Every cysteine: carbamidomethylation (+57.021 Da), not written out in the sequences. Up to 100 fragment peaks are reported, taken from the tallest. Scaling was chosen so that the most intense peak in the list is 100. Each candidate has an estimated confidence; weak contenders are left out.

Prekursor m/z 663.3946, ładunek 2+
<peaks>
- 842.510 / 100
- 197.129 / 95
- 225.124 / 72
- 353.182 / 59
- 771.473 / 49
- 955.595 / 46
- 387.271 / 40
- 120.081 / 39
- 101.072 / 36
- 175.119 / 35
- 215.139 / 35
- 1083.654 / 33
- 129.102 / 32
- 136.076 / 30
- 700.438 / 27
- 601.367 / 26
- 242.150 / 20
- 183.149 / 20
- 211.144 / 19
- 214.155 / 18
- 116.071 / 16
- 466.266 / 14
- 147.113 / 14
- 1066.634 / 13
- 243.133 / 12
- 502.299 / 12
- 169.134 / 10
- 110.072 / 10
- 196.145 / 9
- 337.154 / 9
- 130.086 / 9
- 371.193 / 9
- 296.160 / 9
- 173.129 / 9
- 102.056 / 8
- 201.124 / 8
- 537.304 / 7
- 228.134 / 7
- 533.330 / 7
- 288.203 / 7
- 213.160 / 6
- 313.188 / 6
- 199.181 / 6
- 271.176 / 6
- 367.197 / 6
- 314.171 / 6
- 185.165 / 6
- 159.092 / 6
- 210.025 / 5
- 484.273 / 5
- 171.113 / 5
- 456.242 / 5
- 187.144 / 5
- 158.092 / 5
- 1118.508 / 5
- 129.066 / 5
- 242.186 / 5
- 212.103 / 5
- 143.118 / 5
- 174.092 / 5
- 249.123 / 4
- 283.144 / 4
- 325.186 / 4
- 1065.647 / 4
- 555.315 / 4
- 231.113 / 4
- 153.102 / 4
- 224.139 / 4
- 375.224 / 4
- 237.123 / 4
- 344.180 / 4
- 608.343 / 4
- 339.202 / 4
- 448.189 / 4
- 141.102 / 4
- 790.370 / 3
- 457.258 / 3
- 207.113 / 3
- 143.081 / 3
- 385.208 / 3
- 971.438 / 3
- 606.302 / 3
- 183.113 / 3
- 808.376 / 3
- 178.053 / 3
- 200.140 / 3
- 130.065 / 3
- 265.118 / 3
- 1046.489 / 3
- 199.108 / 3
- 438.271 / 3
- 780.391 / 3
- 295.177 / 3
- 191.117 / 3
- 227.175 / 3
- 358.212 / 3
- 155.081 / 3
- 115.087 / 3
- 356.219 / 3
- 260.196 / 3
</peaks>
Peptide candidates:
1. (ac)-TVQIAAVVDVIR [99%]
Mods: acetylation on the N-terminus
Chemical formula: C59H104N16O18
Calculated mass: 1324.7715 Da
Precursor mass error: +2.4 ppm
Explained intensity: 61%
Cleavages seen: 10 of 11
Protein: Prolactin-inducible protein (PIP, P12273)
Organism: Homo sapiens
Neutral mass: 1324.775 Da
Peaks accounted for: [(175.119, "y1"), (288.203, "y2"), (387.271, "y3"), (502.299, "y4"), (601.367, "y5"), (700.438, "y6"), (771.473, "y7"), (842.510, "y8"), (955.595, "y9"), (1083.654, "y10"), (243.133, "b2"), (371.193, "b3"), (484.273, "b4"), (555.315, "b5"), (158.092, "y1-NH3"), (271.176, "y2-NH3"), (1065.647, "y10-H2O"), (1066.634, "y10-NH3"), (533.330, "y10-H2O^2"), (225.124, "b2-H2O"), (353.182, "b3-H2O"), (466.266, "b4-H2O"), (537.304, "b5-H2O"), (608.343, "b6-H2O"), (116.071, "a1"), (215.139, "a2"), (115.087, "internal AA-CO"), (143.081, "internal AA"), (143.118, "internal AV-CO"), (171.113, "internal AV"), (185.165, "internal VI-CO"), (200.140, "internal VQ-CO"), (213.160, "internal VI"), (214.155, "internal QI-CO"), (228.134, "internal VQ"), (242.150, "internal QI"), (313.188, "internal QIA"), (314.171, "internal VVD"), (385.208, "internal AVVD"), (101.072, "imm Q")]

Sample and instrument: The specimen is from Homo sapiens. Sample conditions: material: ejaculated spermatozoa. The peptides result from digestion with trypsin. The fragments were produced by HCD.